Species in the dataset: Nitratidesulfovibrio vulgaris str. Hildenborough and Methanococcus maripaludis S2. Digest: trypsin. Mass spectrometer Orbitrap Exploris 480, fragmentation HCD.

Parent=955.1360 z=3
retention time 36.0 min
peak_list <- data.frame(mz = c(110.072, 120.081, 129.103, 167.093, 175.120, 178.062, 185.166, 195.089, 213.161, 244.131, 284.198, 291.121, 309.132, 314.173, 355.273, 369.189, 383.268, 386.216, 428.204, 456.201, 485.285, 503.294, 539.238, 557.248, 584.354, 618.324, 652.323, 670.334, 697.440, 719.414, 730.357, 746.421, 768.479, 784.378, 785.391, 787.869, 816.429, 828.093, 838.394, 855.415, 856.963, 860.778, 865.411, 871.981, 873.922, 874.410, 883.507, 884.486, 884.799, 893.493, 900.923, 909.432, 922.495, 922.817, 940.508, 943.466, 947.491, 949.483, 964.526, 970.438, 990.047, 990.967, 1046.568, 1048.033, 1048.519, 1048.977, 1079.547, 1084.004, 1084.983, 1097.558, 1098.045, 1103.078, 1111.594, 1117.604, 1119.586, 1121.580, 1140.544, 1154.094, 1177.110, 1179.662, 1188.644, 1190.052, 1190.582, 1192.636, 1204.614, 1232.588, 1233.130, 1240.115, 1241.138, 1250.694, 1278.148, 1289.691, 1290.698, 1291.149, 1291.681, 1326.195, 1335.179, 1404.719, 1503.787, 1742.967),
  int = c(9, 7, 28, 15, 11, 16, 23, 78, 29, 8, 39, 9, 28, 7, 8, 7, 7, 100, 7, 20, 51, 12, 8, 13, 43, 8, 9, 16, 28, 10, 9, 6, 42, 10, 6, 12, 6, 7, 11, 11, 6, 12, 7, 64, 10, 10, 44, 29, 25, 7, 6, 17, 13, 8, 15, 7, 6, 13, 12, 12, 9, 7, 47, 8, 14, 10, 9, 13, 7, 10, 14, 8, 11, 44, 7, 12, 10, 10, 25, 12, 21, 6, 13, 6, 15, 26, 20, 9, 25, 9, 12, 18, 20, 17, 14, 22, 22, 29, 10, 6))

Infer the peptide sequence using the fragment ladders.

A neutral mass of 2862.386 Da follows from the precursor at m/z 955.1360 with charge 3+.

y series (read from the C-terminus; start 19.018, water plus a proton):
y1 175.120: +156.102 = R
y? 386.216: +211.096 = a mass that would fit N + P
y? 485.285: +99.069 = V
y? 584.354: +99.069 = V
y? 697.440: +113.086 = L/I
y? 768.479: +71.039 = A
y? 883.507: +115.028 = D
y? 1046.568: +163.061 = Y
y? 1117.604: +71.036 = A
y? 1188.644: +71.040 = A
y? 1289.691: +101.047 = T
y? 1404.719: +115.028 = D
y? 1503.787: +99.068 = V
Beyond the last y ion, up to the whole peptide (MH+): 1359.61 = an unread stretch

b ions, from the N-terminus, starting at a proton (1.007):
b2 195.089: +194.082 = a mass that would fit G + H
b3 309.132: +114.043 = N
b4 456.201: +147.069 = F
b5 557.248: +101.047 = T
b6 670.334: +113.086 = L/I
b7 784.378: +114.044 = N
b8 855.415: +71.037 = A
b9 970.438: +115.023 = D

Between the cleavages of b 970.438 and y 1503.787, by the precursor mass: 390.18 = an unread stretch

Reading, N- to C-terminus: <194.082>NFTLNAD<390.18>VDTAAYDALVV<211.096>R (unresolved stretches are given as masses). I and L are not distinguished.

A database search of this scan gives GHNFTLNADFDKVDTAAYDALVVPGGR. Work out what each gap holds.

194.082: GH, 194.080 by calculation
390.18: FDK, 390.190 by calculation
211.096: PGG, 211.096 by calculation
Its calculated mass is 2862.394 Da, and the precursor gives 2862.386.

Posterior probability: 90%
Ion assignments: 175.120 -> y1 | 386.216 -> y4 | 485.285 -> y5 | 584.354 -> y6 | 697.440 -> y7 | 768.479 -> y8 | 883.507 -> y9 | 1046.568 -> y10 | 1117.604 -> y11 | 1188.644 -> y12 | 1289.691 -> y13 | 1404.719 -> y14 | 1503.787 -> y15 | 947.491 -> y18++ | 1097.558 -> y21++ | 1154.094 -> y22++ | 1204.614 -> y23++ | 1278.148 -> y24++ | 1335.179 -> y25++ | 195.089 -> b2 | 309.132 -> b3 | 456.201 -> b4 | 557.248 -> b5 | 670.334 -> b6 | 784.378 -> b7 | 855.415 -> b8 | 970.438 -> b9 | 730.357 -> b13++ | 787.869 -> b14++ | 838.394 -> b15++ | 909.432 -> b17++ | 990.967 -> b18++ | 1084.004 -> b20++ | 1140.544 -> b21++ | 369.189 -> y4-NH3 | 291.121 -> b3-H2O | 539.238 -> b5-H2O | 652.323 -> b6-H2O | 900.923 -> b17-NH3++ | 167.093 -> a2 | 428.204 -> a4 | 185.166 -> internal LV-CO | 213.161 -> internal LV | 244.131 -> internal DK | 284.198 -> internal ALV | 383.268 -> internal ALVV | 110.072 -> H immonium | 120.081 -> F immonium | 1290.698 -> y13 isotope
Likely co-fragmented peptide: VVDLSFAGGFAKPSQIFK [z=2] - 314.173 -> b3 | 719.414 -> y6 | 1179.662 -> y11 | 1192.636 -> b12 | 1250.694 -> y12